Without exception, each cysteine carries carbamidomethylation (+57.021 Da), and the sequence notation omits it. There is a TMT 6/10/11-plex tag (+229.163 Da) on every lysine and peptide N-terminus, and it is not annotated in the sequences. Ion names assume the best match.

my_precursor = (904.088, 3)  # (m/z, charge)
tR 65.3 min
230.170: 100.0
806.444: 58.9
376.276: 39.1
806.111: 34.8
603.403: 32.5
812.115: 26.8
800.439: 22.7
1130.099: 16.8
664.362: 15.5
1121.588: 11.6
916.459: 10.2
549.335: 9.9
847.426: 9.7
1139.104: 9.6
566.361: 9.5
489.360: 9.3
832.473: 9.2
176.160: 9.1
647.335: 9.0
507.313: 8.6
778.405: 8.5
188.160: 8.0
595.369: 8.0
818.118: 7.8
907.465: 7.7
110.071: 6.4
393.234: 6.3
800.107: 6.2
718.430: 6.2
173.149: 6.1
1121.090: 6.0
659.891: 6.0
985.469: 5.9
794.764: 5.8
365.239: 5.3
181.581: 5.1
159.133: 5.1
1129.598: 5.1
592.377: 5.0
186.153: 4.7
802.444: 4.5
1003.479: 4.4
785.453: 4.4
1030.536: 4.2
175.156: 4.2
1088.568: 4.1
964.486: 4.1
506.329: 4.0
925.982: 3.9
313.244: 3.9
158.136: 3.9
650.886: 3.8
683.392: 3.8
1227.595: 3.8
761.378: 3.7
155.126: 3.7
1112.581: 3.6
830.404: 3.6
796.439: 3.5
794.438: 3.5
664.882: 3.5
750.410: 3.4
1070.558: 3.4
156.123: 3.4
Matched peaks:
230.170,tag ion
365.239,a1
376.276,y1
393.234,b1
489.360,y2
549.335,b2
595.369,y6^2+
603.403,y3
647.335,b3-NH3
650.886,y7-H2O^2+
659.891,y7^2+
664.362,b3
718.430,y4
750.410,a4
761.378,b4-NH3
778.405,b4
832.473,y5
847.426,b5-H3PO4
Ranking: {"YRDNS(+79.97)S(+79.97)S(+79.97)IEKNDNIK": "very strong"}
Explained intensity: 43%; Bonds covered: 11 of 14; Taxon: Plasmodium falciparum; Neutral mass: 2709.242 Da

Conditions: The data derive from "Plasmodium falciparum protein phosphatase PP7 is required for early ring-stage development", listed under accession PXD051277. Species sampled: Plasmodium falciparum 3D7. The digestion used trypsin. Acquired on Orbitrap Eclipse with HCD.